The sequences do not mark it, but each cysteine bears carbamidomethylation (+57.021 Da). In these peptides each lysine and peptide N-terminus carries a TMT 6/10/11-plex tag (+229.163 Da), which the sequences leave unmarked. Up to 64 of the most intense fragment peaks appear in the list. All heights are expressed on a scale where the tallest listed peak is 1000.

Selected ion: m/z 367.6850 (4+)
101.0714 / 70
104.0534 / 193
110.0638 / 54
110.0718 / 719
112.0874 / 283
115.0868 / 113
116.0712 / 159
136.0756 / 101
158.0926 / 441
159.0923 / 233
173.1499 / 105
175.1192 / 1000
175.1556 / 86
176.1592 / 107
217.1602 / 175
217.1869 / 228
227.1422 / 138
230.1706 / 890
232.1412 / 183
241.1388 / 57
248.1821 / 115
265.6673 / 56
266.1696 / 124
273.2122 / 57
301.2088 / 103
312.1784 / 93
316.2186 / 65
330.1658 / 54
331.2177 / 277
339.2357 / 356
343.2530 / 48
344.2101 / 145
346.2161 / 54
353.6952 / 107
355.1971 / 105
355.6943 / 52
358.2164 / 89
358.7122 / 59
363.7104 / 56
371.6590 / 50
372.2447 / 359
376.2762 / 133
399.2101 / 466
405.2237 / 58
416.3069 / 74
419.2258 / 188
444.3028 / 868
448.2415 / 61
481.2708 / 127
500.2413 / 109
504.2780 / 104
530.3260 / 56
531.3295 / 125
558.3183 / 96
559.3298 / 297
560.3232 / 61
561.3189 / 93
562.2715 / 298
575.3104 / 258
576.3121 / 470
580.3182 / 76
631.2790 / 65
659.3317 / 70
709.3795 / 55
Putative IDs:
  NHLDQMMHGR: 0.99
Molecular formula: C57[13C]4H99N20[15N]O17S2
Cleavages seen: 7 of 9
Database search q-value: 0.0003
Taxon: Rattus norvegicus
Precursor neutral mass: 1466.711 Da
Residues whose order the peaks leave open: L3-D4, M7-H8
Ion assignments: y1 (175.1192), y2 (232.1412), y4 (500.2413), y5 (631.2790), b1 (344.2101), b2 (481.2708), b2++ (241.1388), b4 (709.3795), b4++ (355.1971), b5++ (419.2258), y1-NH3 (158.0926), y6-NH3++ (371.6590), a1 (316.2186), Imm-Q (101.0714), Imm-M (104.0534), Imm-H (110.0718), Imm-R-NH3 (112.0874), intact tag (230.1706)

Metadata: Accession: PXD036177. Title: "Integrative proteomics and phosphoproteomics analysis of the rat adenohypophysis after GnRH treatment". In terms of species, the sample is from Rattus norvegicus. Sample conditions: material: adenohypophysis; multiplexed conditions: negative control and GnRH (gonadorelin) treated. Protease used: trypsin. Mass spectrometer: Q Exactive HF. Fragmentation method: HCD.